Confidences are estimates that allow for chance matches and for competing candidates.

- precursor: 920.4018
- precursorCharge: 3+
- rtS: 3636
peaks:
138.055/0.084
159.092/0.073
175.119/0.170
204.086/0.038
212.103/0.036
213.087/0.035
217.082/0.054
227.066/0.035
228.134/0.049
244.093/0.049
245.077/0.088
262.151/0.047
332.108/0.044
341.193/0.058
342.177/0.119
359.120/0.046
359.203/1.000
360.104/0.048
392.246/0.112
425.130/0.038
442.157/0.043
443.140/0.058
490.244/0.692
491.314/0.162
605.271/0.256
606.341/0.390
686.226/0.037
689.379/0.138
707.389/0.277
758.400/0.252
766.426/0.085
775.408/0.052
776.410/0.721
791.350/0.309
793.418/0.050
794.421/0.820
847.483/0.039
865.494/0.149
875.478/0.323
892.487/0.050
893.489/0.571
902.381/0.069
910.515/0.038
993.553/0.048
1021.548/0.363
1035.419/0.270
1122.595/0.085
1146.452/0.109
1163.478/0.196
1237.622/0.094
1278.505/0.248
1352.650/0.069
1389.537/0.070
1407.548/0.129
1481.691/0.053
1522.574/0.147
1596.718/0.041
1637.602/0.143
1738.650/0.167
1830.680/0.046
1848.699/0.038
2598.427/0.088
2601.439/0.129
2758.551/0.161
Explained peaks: [(175.119, "y(1) +R"), (262.151, "y(2) +S"), (359.203, "y(3) +P"), (490.244, "y(4) +M"), (605.271, "y(5) +D"), (791.350, "y(6) +W"), (1035.419, "y(8) +DE"), (1163.478, "y(9) +Q"), (1278.505, "y(10) +D"), (1407.548, "y(11) +E"), (1522.574, "y(12) +D"), (1637.602, "y(13) +D"), (1738.650, "y(14) +T"), (392.246, "b(1) +(+304.21)-S"), (491.314, "b(2) +V"), (606.341, "b(3) +D"), (707.389, "b(4) +T"), (794.421, "b(5) +S"), (893.489, "b(6) +V"), (1021.548, "b(7) +Q"), (1122.595, "b(8) +T"), (1237.622, "b(9) +D"), (1352.650, "b(10) +D"), (1481.691, "b(11) +E"), (1596.718, "b(12) +D"), (341.193, "y(3)-H2O"), (342.177, "y(3)-NH3"), (902.381, "y(7)-H2O"), (1146.452, "y(9)-NH3"), (1389.537, "y(11)-H2O"), (1848.699, "y(15)-H2O"), (689.379, "b(4)-H2O"), (776.410, "b(5)-H2O"), (875.478, "b(6)-H2O"), (766.426, "a(5)"), (865.494, "a(6)"), (993.553, "a(7)"), (217.082, "internal DT"), (227.066, "internal DE-H2O"), (228.134, "internal VQ"), (244.093, "internal DQ"), (245.077, "internal DE"), (332.108, "internal TDD"), (359.120, "internal DQD"), (360.104, "internal DDE"), (159.092, "immonium W")]
Top hit: (+304.21)-SVDTSVQTDDEDQDEWDMPSR
Reliability: firm
Runners-up: none
Mods: a TMTpro tag on the N-terminus; Elemental formula: C106[13C]7H172N28[15N]2O48S; Theoretical neutral mass: 2758.1837 Da; Precursor mass error: -0.0 ppm; Bonds covered: 19 of 20; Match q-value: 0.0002; Organism: Rattus norvegicus

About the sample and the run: The sample comes from Rattus norvegicus. Conditions of this sample: material: hippocampus; time: aged (70 weeks old at start); tmt mix: ethanol gavage and water gavage rats; fraction: 23. The digestion used trypsin. The spectra were recorded on Q Exactive HF.